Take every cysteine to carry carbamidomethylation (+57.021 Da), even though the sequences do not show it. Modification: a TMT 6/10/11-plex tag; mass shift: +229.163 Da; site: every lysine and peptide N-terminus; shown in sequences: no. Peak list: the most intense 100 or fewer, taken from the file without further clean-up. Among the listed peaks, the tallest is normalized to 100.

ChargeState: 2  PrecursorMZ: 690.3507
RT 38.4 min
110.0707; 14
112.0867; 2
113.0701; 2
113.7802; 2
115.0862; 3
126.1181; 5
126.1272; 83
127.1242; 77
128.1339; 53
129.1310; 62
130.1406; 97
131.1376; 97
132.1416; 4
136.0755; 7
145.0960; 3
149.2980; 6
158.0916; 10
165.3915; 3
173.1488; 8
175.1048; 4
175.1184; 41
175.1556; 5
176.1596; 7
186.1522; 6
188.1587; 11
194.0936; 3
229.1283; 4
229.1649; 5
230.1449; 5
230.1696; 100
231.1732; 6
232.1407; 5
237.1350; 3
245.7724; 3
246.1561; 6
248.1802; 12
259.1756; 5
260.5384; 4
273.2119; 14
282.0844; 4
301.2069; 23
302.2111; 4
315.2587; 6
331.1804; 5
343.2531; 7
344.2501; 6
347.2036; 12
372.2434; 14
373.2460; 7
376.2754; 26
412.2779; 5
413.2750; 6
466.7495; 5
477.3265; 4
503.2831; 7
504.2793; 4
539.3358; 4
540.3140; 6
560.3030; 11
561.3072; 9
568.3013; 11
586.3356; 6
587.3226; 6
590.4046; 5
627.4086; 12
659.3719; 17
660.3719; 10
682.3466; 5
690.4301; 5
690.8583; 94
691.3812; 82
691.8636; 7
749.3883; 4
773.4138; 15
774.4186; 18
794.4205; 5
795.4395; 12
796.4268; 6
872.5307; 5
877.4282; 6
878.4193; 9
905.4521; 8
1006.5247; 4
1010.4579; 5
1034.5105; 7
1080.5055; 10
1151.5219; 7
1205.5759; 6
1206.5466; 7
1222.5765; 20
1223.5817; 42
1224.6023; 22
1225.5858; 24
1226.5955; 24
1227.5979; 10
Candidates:
1. AAMGVNMETAR, very strong
PTMs: only the fixed ones; Theoretical neutral mass: 1378.6900 Da; Explained intensity: 53%; Cleavages seen: 9 of 10; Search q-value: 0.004; Measured neutral mass: 1378.687 Da; Peptide ends: one end was not made by the enzyme
What each peak is:
  112.0867 immonium R-NH3
  126.1181 tag reporter
  126.1272 tag reporter
  127.1242 tag reporter
  128.1339 tag reporter
  129.1310 tag reporter
  130.1406 tag reporter
  131.1376 tag reporter
  132.1416 tag reporter iso1
  158.0916 y1-NH3
  175.1184 y1
  229.1283 y2-NH3
  230.1696 cleaved tag
  231.1732 cleaved tag iso1
  246.1561 y2
  273.2119 a1
  301.2069 b1
  302.2111 b1 iso1
  344.2501 a2
  347.2036 y3
  372.2434 b2
  373.2460 b2 iso1
  503.2831 b3
  560.3030 b4
  659.3719 b5
  660.3719 b5 iso1
  773.4138 b6
  877.4282 y8
  1205.5759 b10

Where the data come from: The study covers Homo sapiens and Mus musculus. Conditions of this sample: method: TMT isobaric labelling, high pH reversed-phase fractionation, nanoLC-MS/MS DDA; fraction: fraction 10. The proteins underwent trypsin digestion. The fragments were produced by HCD.